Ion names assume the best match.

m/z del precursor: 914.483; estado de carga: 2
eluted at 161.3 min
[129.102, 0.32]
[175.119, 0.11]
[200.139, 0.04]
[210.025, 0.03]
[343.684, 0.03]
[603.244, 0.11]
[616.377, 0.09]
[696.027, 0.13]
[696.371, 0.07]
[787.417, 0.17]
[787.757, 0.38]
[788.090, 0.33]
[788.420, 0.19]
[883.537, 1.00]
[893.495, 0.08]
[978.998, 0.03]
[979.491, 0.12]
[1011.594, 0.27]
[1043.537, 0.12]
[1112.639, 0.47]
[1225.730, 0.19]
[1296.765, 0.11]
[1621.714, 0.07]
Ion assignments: y1 (175.119) | b6 (603.244) | y5 (616.377) | y8 (883.537) | y9 (1011.594) | y10 (1112.639) | y11 (1225.730) | y12 (1296.765)
Candidates, best first:
  AAEEMALTQPAVSLQIR (strong, 90%)
Chemical formula: C78H134N22O26S; Bond coverage: 7 of 16; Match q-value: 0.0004; Protein match: Transcriptional regulator, LysR family (PP_5348, Q88C35); Protein positions: 28-44; Neutral mass: 1826.951 Da; Order not fixed by the main ion series: A1-M5, P10-V12, S13-I16

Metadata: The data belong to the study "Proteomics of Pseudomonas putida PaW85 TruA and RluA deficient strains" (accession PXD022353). Derived from Pseudomonas putida KT2440. Sample conditions: strain: PaW85 (KT2440 isogenic); material: whole cells; genotype: wild type; medium: M9 glucose + casamino acids; time: mid-log phase. The peptides come from proteins digested with trypsin. Analysis was carried out on LTQ Orbitrap XL.